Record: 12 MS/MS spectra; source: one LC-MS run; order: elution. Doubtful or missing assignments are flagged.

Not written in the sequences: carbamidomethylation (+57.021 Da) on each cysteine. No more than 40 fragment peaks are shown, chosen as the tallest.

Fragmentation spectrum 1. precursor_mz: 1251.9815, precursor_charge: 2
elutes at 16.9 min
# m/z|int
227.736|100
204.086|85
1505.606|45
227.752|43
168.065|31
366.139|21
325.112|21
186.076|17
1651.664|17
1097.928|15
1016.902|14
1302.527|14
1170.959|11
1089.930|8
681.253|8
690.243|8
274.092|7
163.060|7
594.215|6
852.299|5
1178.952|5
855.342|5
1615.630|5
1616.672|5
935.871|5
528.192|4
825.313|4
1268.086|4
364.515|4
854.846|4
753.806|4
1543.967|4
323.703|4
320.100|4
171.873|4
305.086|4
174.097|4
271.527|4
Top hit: VTYN[Glycan:HexNAc2Hex4Fuc1]GSSCGDDK - good
Fragment annotation: HexNAc oxonium at 204.086, Y1 at 1505.606, HexNAc-2H2O oxonium at 168.065, HexHexNAc oxonium at 366.139, HexNAc-H2O oxonium at 186.076, Y1+Fuc at 1651.664, Y5^2 at 1097.928, Y4^2 at 1016.902, Y0 at 1302.527, y6 at 681.253, y5 at 594.215, Y2^2 M+1 at 855.342, Y3^2 at 935.871, Hex2HexNAc oxonium at 528.192, y8 at 825.313, Y2^2 at 854.846

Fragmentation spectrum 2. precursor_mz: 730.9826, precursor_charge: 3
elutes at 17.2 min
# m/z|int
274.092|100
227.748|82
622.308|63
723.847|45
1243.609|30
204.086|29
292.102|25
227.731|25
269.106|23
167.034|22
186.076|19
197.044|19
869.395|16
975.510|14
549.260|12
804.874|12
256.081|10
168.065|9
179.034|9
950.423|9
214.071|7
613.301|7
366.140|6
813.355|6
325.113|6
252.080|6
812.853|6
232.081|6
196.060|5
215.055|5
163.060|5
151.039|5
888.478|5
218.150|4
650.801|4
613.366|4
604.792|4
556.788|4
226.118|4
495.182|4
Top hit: MHSTSSPQAVAK and O-linked sugar of composition HexNAc1Hex1NeuAc2 (+947.323 Da), position not fixed by the fragments - good
Fragment annotation: NeuAc-H2O oxonium at 274.092, Y0^2 at 622.308, Y1^2 at 723.847, Y0 at 1243.609, HexNAc oxonium at 204.086, NeuAc oxonium at 292.102, b2 at 269.106, HexNAc-H2O oxonium at 186.076, y10 at 975.510, b11^2 at 549.260, HexNAc-2H2O oxonium at 168.065, HexHexNAc oxonium at 366.140, y9 at 888.478, y2 at 218.150, y6 at 613.366, y11^2 at 556.788, internal PQ at 226.118

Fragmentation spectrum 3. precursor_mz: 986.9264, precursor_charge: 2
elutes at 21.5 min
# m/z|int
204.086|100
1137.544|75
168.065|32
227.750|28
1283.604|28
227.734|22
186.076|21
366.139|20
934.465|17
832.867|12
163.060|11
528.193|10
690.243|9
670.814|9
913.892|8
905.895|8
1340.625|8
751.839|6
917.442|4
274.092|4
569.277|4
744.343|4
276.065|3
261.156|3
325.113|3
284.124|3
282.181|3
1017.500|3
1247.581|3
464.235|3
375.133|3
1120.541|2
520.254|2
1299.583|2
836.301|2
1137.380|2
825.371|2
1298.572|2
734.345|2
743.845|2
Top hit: LSVDCVNK plus an N-glycan near 1038 Da; its composition is open - good
Fragment annotation: HexNAc oxonium at 204.086, Y1 at 1137.544, HexNAc-2H2O oxonium at 168.065, Y1+Fuc at 1283.604, HexNAc-H2O oxonium at 186.076, HexHexNAc oxonium at 366.139, Y0 at 934.465, Y4^2 at 832.867, Hex2HexNAc oxonium at 528.193, Y2^2 at 670.814, Y5^2 at 913.892, Y2 at 1340.625, Y3^2 at 751.839, Y1^2 at 569.277, internal DC at 276.065, y2 at 261.156, b3-H2O at 282.181, internal VDC at 375.133, y4 at 520.254, y6 at 734.345, Y2+Fuc^2 at 743.845

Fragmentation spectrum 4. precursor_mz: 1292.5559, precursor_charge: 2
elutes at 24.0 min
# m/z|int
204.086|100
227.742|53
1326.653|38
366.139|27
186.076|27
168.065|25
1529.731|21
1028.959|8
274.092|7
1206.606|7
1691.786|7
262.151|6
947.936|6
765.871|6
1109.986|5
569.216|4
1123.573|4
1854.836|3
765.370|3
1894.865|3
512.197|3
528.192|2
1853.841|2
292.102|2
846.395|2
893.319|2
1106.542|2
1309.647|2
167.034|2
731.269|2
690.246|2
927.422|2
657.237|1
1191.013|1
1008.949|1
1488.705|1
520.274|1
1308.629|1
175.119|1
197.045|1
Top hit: LAYATINDSR carrying about 1461 Da of N-glycan of unsettled composition - good
Fragment annotation: HexNAc oxonium at 204.086, Y1 at 1326.653, HexHexNAc oxonium at 366.139, HexNAc-H2O oxonium at 186.076, HexNAc-2H2O oxonium at 168.065, Y2 at 1529.731, Y3 at 1691.786, y2 at 262.151, Y0 at 1123.573, Y4 M+1 at 1854.836, Y2^2 at 765.370, Hex2HexNAc oxonium at 528.192, Y4 at 1853.841, Y3^2 at 846.395, Y4^2 at 927.422, b5 at 520.274, y1 at 175.119

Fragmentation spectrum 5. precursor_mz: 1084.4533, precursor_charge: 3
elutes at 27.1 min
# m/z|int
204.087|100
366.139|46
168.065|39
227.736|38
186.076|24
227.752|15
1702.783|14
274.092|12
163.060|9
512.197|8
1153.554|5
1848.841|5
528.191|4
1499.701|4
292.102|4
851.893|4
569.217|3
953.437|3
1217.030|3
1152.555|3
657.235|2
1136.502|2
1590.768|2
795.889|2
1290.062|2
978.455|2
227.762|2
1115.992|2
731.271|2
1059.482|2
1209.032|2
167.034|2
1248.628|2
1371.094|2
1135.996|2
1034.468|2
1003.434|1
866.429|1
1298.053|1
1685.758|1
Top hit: not identified

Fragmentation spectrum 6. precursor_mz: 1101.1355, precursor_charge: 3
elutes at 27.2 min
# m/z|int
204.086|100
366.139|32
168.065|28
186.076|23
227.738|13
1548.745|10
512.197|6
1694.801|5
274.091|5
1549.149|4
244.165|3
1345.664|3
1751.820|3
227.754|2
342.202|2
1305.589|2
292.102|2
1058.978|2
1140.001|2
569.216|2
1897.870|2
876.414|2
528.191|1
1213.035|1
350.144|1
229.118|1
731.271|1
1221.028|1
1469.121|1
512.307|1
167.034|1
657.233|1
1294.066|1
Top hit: VELVAMNETDPK with an N-glycan of about 1956 Da, composition not settled - good
Fragment annotation: HexNAc oxonium at 204.086, HexHexNAc oxonium at 366.139, HexNAc-2H2O oxonium at 168.065, HexNAc-H2O oxonium at 186.076, Y1 at 1548.745, HexHexNAcFuc oxonium at 512.197, Y1+Fuc at 1694.801, y2 at 244.165, Y0 at 1345.664, Y2 at 1751.820, b3 at 342.202, Y2+Fuc at 1897.870, Y2^2 at 876.414, Hex2HexNAc oxonium at 528.191, b2 at 229.118, b5 at 512.307

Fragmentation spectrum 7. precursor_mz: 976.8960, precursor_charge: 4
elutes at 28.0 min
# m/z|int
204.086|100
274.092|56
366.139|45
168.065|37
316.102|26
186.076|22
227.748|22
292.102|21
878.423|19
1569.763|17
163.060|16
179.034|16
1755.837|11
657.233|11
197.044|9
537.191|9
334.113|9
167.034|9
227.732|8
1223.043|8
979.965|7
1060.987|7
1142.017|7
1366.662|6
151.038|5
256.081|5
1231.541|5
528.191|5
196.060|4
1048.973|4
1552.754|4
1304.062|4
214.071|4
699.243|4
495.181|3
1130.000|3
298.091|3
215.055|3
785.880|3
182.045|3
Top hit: unknown

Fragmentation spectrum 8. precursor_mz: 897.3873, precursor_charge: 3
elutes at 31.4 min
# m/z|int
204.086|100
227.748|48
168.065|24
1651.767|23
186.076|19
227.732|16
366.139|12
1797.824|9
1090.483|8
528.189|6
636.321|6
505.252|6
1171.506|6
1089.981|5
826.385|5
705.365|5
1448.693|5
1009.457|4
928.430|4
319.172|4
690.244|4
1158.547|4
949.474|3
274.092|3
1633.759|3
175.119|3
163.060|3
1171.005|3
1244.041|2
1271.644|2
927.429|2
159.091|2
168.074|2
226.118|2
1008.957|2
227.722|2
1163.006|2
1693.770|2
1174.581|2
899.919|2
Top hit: ETWNN[Glycan:HexNAc3Hex3Fuc1]VTVWGSR - good
Fragment annotation: HexNAc oxonium at 204.086, HexNAc-2H2O oxonium at 168.065, Y1 at 1651.767, HexNAc-H2O oxonium at 186.076, HexHexNAc oxonium at 366.139, Y1+Fuc at 1797.824, Y4^2 M+1 at 1090.483, Hex2HexNAc oxonium at 528.189, y4 at 505.252, Y5^2 M+1 at 1171.506, Y4^2 at 1089.981, Y1^2 at 826.385, y6 at 705.365, Y0 at 1448.693, y3 at 319.172, y1 at 175.119, Y5^2 at 1171.005, b8-NH3 at 927.429, Imm-W at 159.091, Y3^2 at 1008.957

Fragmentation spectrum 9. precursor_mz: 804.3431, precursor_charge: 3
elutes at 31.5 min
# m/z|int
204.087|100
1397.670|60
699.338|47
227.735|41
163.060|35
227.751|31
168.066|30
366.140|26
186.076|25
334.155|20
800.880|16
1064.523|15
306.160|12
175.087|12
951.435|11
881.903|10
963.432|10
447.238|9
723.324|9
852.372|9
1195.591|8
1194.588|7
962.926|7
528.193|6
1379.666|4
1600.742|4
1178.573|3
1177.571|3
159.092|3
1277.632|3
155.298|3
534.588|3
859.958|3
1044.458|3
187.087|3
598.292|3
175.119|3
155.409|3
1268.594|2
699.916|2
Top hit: FWLVEGN[Glycan:HexNAc2Hex5]SSR - good
Fragment annotation: HexNAc oxonium at 204.087, Y1 at 1397.670, Y1^2 at 699.338, HexNAc-2H2O oxonium at 168.066, HexHexNAc oxonium at 366.140, HexNAc-H2O oxonium at 186.076, b2 at 334.155, Y2^2 at 800.880, a2 at 306.160, Y3^2 at 881.903, Y4^2 M+1 at 963.432, b3 at 447.238, Y0 M+1 at 1195.591, Y0 at 1194.588, Y4^2 at 962.926, Hex2HexNAc oxonium at 528.193, Y2 at 1600.742, Imm-W at 159.092, y1 at 175.119

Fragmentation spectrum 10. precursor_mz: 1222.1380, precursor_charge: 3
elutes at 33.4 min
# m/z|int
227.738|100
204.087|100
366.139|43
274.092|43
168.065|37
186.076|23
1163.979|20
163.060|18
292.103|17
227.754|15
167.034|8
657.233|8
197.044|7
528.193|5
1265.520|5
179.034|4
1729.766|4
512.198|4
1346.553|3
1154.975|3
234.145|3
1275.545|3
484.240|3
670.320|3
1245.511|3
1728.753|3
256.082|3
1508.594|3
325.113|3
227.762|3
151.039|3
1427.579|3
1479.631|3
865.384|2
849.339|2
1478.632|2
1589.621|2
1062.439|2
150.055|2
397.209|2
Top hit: QSEENFNPNCSFWSYSK, glycosylated (about 1541 Da of glycan, composition uncertain) - good
Fragment annotation: HexNAc oxonium at 204.087, HexHexNAc oxonium at 366.139, HexNAc-2H2O oxonium at 168.065, HexNAc-H2O oxonium at 186.076, Y1^2 at 1163.979, Hex2HexNAc oxonium at 528.193, Y2^2 at 1265.520, Y3^2 at 1346.553, y2 at 234.145, y10 at 1275.545, y4 at 484.240, y5 at 670.320, Y5^2 at 1508.594, Y4^2 at 1427.579, b7 at 849.339, Y0^2 at 1062.439, y3 at 397.209

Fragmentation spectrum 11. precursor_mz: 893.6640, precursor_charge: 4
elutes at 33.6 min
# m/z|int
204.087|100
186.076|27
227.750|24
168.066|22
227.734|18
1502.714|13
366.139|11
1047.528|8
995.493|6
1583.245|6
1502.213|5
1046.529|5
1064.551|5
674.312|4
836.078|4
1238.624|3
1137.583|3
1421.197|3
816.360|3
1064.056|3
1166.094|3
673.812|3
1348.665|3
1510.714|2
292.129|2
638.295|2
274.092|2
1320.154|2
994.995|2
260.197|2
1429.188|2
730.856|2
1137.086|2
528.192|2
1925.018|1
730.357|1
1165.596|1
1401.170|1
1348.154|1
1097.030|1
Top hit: no peptide assigned

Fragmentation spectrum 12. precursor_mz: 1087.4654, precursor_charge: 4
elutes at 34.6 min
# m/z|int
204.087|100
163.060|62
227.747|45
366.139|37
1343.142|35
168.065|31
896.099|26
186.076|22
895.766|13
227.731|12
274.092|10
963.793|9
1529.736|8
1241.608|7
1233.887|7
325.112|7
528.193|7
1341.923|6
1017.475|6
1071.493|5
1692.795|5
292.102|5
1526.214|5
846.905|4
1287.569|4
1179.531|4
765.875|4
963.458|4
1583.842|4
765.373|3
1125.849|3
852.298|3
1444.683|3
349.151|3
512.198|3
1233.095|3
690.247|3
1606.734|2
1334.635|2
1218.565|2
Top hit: unassigned

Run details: Digest: trypsin. Acquired with HCD fragmentation.